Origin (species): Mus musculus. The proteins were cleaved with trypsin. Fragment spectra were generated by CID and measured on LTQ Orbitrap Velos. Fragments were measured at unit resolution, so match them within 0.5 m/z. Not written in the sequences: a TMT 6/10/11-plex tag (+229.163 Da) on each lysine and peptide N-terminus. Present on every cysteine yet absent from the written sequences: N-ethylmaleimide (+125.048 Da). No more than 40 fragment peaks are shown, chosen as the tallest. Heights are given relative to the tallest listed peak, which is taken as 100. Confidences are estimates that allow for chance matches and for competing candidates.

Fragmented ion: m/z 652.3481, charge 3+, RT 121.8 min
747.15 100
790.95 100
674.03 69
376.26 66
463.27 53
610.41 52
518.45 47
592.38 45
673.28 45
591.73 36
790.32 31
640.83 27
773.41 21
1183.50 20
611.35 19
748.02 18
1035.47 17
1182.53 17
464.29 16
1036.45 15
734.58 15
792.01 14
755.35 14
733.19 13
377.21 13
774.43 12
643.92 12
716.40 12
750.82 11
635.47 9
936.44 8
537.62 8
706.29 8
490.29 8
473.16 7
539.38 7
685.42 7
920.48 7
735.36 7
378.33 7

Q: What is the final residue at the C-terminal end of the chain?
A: K (lysine).

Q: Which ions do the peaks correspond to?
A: 376.26 y1, 463.27 y2, 610.41 y3, 773.41 y4, 920.48 y5, 936.44 b6, 1035.47 b7, 518.45 b7++, 1182.53 b8, 591.73 b8++, 673.28 b9++, 747.15 b10++, 790.32 b11++, 755.35 y4-H2O, 716.40 b4-H2O, 377.21 y1 isotope, 774.43 y4 isotope

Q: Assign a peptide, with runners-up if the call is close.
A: DFELSDVFYFSK
Estimated probability: 99%

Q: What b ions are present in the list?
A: b6, b7, b8, b9, b10 and b11.

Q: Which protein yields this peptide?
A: Glycerol-3-phosphate acyltransferase 3 (Gpat3, Q8C0N2), residues 90 to 101.